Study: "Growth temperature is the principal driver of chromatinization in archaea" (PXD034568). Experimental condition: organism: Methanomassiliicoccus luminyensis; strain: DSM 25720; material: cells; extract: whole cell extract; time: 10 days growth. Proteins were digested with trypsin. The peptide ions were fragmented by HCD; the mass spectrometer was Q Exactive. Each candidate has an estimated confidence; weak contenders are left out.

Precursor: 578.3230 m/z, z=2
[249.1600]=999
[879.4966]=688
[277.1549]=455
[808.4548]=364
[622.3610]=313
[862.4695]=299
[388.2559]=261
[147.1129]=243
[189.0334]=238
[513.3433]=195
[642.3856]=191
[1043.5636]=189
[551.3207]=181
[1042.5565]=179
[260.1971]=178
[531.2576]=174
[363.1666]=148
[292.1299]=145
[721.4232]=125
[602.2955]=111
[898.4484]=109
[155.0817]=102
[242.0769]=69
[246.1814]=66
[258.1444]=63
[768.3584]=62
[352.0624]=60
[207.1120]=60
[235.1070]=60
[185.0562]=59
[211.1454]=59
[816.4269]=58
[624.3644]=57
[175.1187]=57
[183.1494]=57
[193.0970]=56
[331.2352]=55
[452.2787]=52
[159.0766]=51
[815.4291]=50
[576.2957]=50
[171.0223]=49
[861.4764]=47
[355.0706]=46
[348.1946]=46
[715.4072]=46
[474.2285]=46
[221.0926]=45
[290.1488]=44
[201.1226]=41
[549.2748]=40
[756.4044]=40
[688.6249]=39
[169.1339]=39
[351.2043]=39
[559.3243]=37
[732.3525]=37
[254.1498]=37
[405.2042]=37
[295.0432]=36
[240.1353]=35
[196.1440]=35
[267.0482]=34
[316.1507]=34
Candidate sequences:
  IYASVAYGAIK | 0.99
Mods: none
Chemical formula: C55H86N12O15
Theoretical neutral mass: 1154.6336 Da
Precursor mass error: -1.8 ppm
Explained intensity: 67%
Bond coverage: 10 of 10
Precursor neutral mass: 1154.631 Da
Interpreted peaks: y1 147.11, y2 260.20, y3 331.24, y4 388.26, y5 551.32, y6 622.36, y7 721.42, y8 808.45, y9 879.50, y10 1042.56, b2 277.15, b3 348.19, y9-H2O 861.48, y9-NH3 862.47, a2 249.16, int(AS) 159.08, int(YG-CO) 193.10, int(YA-CO) 207.11, int(YG) 221.09, int(YA) 235.11, int(ASV-H2O) 240.14, int(ASV) 258.14, int(AYG) 292.13, int(AYGA) 363.17, y10 isotope 1043.56